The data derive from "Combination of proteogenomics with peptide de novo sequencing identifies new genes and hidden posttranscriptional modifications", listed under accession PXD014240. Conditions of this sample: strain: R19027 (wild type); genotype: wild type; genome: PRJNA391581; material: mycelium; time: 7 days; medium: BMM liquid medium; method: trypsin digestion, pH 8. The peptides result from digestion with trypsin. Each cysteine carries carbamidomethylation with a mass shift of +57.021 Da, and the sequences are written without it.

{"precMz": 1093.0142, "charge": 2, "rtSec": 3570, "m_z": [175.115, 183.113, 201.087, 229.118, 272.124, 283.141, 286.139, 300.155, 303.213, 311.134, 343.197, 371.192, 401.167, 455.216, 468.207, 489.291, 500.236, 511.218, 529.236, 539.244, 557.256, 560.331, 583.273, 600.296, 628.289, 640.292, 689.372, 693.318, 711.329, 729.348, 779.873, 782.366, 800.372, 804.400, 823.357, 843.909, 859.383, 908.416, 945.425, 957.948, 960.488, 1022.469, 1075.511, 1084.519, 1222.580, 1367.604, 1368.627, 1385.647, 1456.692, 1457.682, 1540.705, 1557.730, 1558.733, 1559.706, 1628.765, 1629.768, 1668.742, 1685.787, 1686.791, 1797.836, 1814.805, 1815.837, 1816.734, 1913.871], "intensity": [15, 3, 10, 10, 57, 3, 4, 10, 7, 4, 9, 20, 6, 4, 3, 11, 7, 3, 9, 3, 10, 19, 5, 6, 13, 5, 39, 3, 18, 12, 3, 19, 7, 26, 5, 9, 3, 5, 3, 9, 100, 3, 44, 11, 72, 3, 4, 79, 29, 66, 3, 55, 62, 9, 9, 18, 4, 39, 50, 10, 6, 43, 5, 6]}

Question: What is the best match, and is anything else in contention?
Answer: AAEVEGATAYFDGVDEAWKR
Assignment confidence: very strong, 99%

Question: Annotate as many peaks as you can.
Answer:
- 201.087: internal-AE
- 229.118: internal-EV
- 272.124: b3
- 286.139: internal-VEG
- 300.155: internal-AEV
- 303.213: y2
- 343.197: a4
- 371.192: b4
- 401.167: internal-GVDE
- 489.291: y3
- 500.236: b5
- 539.244: b6-18
- 557.256: b6
- 560.331: y4
- 600.296: a7
- 628.289: b7
- 689.372: y5
- 693.318: y11^2+
- 711.329: b8-18
- 729.348: b8
- 782.366: b9-18
- 800.372: b9
- 804.400: y6
- 945.425: b10-18
- 960.488: y8
- 1075.511: y9
- 1222.580: y10
- 1368.627: y11-17
- 1385.647: y11
- 1456.692: y12
- 1540.705: y13-17
- 1557.730: y13
- 1558.733: y13 iso1
- 1628.765: y14
- 1629.768: y14 iso1
- 1668.742: y15-17
- 1685.787: y15
- 1686.791: y15 iso1

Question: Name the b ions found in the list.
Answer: b3, b4, b5, b6, b7, b8 and b9.